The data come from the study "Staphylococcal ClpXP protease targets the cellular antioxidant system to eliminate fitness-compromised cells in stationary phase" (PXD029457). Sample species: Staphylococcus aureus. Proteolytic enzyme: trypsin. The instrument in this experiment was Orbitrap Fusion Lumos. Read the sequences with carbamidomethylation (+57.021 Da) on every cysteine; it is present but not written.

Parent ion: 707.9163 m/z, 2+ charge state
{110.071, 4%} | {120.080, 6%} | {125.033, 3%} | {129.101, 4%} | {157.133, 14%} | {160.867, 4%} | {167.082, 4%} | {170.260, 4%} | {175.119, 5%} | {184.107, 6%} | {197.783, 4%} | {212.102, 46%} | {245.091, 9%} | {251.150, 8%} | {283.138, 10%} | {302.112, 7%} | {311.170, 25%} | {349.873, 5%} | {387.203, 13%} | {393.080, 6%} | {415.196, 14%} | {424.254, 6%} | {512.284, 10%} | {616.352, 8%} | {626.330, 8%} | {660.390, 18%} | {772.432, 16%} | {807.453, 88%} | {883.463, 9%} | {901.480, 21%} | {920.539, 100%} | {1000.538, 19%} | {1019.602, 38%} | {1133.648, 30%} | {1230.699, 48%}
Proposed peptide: AIPNVLFQMLLR (0.99)
Modifications: none
Molecular formula: C66H111N17O15S
Backbone bonds with an ion: 7 of 11
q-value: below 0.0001
Protein: Pyruvate carboxylase (pycA, A0A0H3JRU9)
Protein positions: 603-614
Protein's organism: Staphylococcus aureus
Order not shown by the fragments: A1-I2, Q8-L11
What each peak is: 920.539 y7 | 807.453 y6 | 1230.699 y10 | 212.102 internal PN | 1019.602 y8 | 1133.648 y9 | 311.170 internal PNV | 660.390 y5 | 157.133 a2 | 424.254 internal IPNV | 120.080 immonium F | 184.107 internal PN-CO | 175.119 y1